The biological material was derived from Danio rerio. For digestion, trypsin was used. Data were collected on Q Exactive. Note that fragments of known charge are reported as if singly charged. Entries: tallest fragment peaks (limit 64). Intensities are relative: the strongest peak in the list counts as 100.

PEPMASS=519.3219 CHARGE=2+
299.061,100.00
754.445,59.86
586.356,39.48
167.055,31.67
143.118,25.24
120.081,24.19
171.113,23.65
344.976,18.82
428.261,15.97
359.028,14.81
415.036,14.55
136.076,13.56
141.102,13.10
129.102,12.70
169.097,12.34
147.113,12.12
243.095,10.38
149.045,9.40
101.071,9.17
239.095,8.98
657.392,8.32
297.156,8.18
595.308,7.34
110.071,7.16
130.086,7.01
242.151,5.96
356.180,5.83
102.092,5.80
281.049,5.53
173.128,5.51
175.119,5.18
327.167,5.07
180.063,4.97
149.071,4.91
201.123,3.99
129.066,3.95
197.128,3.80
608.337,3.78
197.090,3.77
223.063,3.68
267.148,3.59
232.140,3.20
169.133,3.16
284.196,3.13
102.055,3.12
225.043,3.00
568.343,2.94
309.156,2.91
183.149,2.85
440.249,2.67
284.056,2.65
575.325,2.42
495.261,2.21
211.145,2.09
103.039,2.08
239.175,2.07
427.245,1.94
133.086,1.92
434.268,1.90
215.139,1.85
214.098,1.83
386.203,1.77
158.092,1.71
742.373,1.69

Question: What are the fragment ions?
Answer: 147.113: y1 +K, 586.356: y5, 657.392: y6 +A, 754.445: y7 +P, 434.268: y8^2+ +L, 171.113: b2 +GI, 284.196: b3 +L, 129.102: y1-18, 130.086: y1-17, 568.343: y5-18, 143.118: a2, 309.156: internal PTQ-18, 327.167: internal PTQ, 440.249: internal PTQL, 608.337: internal PAPTQL, 101.071: Imm-Q

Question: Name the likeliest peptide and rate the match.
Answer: GILPAPTQLK
How sure: 99%
Alternatives: none

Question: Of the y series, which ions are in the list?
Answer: y1, y5, y6, y7 and y8.

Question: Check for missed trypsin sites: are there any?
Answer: None were missed.

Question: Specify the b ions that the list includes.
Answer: b2 and b3.

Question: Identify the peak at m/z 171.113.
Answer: Peak m/z 171.113 -> b2: the first 2 residues (GI), charge 1+.